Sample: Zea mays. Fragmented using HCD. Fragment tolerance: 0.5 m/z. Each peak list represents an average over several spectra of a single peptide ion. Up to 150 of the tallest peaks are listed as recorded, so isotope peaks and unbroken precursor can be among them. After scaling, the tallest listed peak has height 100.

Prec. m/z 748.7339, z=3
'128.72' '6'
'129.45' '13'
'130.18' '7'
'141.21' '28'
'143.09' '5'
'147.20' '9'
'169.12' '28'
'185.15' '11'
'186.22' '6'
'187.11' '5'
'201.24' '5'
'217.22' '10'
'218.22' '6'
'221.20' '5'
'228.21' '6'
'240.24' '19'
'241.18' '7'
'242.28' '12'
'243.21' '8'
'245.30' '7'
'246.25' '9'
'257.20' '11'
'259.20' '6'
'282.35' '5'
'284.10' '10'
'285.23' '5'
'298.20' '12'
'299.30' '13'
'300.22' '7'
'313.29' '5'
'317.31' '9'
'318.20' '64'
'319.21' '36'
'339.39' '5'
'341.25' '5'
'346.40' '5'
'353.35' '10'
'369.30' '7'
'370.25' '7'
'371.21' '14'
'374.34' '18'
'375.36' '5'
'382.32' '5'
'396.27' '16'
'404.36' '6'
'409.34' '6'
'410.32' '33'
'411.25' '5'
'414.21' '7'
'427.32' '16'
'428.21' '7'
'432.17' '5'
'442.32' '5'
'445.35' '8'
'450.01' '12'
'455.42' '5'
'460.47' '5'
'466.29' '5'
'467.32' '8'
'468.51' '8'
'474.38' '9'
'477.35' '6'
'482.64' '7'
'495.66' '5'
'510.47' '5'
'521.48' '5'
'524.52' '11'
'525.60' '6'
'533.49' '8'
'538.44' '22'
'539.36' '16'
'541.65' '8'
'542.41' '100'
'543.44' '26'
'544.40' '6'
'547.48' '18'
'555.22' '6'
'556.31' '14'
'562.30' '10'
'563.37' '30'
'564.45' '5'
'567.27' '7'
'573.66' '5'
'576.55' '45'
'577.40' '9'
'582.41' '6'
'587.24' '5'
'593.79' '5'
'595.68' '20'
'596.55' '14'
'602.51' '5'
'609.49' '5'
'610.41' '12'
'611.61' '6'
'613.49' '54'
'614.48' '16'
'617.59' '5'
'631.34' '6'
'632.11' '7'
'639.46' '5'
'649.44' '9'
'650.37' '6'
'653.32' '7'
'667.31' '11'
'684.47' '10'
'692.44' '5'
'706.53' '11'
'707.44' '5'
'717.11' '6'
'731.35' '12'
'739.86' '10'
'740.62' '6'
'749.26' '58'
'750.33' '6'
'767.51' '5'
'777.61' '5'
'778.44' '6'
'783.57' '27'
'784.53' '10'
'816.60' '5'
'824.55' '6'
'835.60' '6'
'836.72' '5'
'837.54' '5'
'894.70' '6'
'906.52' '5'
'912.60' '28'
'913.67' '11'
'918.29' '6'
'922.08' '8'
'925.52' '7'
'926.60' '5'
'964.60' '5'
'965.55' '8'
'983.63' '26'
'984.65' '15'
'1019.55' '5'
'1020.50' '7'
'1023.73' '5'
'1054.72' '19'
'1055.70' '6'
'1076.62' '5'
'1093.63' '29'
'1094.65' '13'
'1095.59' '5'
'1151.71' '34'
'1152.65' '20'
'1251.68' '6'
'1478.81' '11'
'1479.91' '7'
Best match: PAAK(ac)KPAEEEPAAEK(ac)APAGK(ac)K - 0.80 / PAAKK(ac)PAEEEPAAEK(ac)APAGK(ac)K - 0.15
Localization is not certain.
Protein match: Histone H2B.2 (P30756)
Taxon: Zea mays
Fragment annotation (best match): y5 (542.41) | b6^2 (318.20) | y6 (613.49) | y11^2 (576.55) | y11 (1151.71) | b4 (410.32) | b10 (1093.63) | b2 (169.12) | a2 (141.21) | y8 (912.60) | y7 (783.57) | y5 M+1 (543.44) | y9 (983.63) | b5 (538.44) | y11 M+1 (1152.65) | b3 (240.24) | y10 (1054.72) | b10^2 (547.48) | y3 (374.34) | y4-H2O (427.32) | y6 M+1 (614.48) | y9 M+1 (984.65) | y2-H2O (299.30) | b10 M+1 (1094.65) | b14^2 (731.35) | y8 M+1 (913.67) | b13^2 (667.31) | b7 (706.53) | y7 M+1 (784.53) | y1 (147.20) | y2 (317.31) | y4 (445.35) | y1-NH3 (130.18) | b8 (835.60) | y10 M+1 (1055.70) | b4 M+1 (411.25) | b7 M+1 (707.44) | b15^2 (816.60) | y3 M+1 (375.36)